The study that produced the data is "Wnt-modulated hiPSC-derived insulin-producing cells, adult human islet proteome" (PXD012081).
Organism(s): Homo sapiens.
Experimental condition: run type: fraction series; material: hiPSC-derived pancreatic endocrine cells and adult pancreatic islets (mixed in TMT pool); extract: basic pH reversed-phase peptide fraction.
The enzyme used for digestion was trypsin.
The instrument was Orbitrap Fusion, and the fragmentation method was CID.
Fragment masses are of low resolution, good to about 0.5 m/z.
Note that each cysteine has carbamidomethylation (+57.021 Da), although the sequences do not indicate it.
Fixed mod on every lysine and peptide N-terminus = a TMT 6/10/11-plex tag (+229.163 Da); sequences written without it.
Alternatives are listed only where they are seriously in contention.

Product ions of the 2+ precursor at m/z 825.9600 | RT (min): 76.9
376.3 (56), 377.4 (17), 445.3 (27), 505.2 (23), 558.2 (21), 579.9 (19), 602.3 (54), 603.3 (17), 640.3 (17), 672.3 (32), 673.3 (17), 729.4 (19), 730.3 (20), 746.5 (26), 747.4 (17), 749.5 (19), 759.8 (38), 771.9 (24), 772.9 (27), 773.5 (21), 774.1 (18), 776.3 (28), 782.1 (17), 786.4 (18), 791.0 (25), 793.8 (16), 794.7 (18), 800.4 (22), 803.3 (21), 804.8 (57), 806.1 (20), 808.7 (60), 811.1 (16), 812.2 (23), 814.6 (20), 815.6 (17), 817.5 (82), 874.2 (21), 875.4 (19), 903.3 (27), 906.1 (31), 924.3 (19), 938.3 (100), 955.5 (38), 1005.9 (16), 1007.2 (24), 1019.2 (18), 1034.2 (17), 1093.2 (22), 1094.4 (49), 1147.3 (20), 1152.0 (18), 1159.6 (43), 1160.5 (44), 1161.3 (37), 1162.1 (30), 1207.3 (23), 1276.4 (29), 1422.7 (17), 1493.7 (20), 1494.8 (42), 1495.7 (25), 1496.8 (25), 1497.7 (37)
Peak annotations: {"376.3": "y1+", "377.4": "y1+ isotope", "445.3": "b2+", "505.2": "y2+", "558.2": "b3+", "729.4": "y4-NH3+", "746.5": "y4+", "776.3": "b5+"}
Ranked matches:
  SQISMEQLEK, 99%
Mods: only the fixed ones; Formula: C65[13C]8H125N15[15N]2O23S; Calculated mass: 1649.9064 Da; Matched intensity: 12%; Precursor neutral mass: 1649.905 Da; Stretches of unproven order: S1-Q2, S4-M5, Q7-L8